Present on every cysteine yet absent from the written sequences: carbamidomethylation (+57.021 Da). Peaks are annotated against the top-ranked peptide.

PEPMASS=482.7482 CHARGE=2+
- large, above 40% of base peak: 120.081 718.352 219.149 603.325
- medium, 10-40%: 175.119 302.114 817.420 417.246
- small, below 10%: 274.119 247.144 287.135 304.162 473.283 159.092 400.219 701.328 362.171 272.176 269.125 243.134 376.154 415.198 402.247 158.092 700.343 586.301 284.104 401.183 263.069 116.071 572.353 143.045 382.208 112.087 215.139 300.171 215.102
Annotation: 120.081 -> immonium F; 718.352 -> y5; 219.149 -> a2; 603.325 -> y4; 175.119 -> y1; 302.114 -> int(DW); 817.420 -> y6; 417.246 -> y3; 274.119 -> int(DW-28); 247.144 -> b2; 287.135 -> y2-17; 304.162 -> y2; 159.092 -> immonium W; 400.219 -> y3-17; 701.328 -> y5-17; 362.171 -> b3; 272.176 -> int(WI-28); 243.134 -> int(IE); 415.198 -> int(DWI); 158.092 -> y1-17; 700.343 -> y5-18; 586.301 -> y4-17; 401.183 -> int(VDW); 112.087 -> immonium R-17; 215.139 -> int(IE-28); 300.171 -> int(WI); 215.102 -> int(VD)
Likeliest peptide: FVDWIER
Conf.: very high
Next best: none found
Monoisotopic mass: 963.4814 Da
Precursor error: +0.4 ppm
Intensity explained: 95%
Bond coverage: 6 of 6
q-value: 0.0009
From protein: Plasminogen (Plg, P20918)
Location: 801-807
Precursor neutral mass: 963.482 Da
Stretches of unproven order: none
Another precursor seems to contribute: M(ox)DLLEEQVAGAVR, 3+, precursor 482.91. Ions: 263.069 -> b2; 376.154 -> b3; 402.247 -> y4; 473.283 -> y5; 572.353 -> y6

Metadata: The analysed material came from Mus musculus. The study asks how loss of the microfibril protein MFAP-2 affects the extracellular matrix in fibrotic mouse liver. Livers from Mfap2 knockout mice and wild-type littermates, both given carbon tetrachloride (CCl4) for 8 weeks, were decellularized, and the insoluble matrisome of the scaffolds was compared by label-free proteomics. Sample details: material: liver extracellular matrix scaffold; genotype: wild type (Mfap2+/+ littermate); treatment: carbon tetrachloride (CCl4) injection; time: 8 weeks of CCl4; extract: decellularized insoluble matrix, in-solution digest. Protein digestion was performed with trypsin. How were the spectra acquired? On LTQ Orbitrap Elite, using HCD.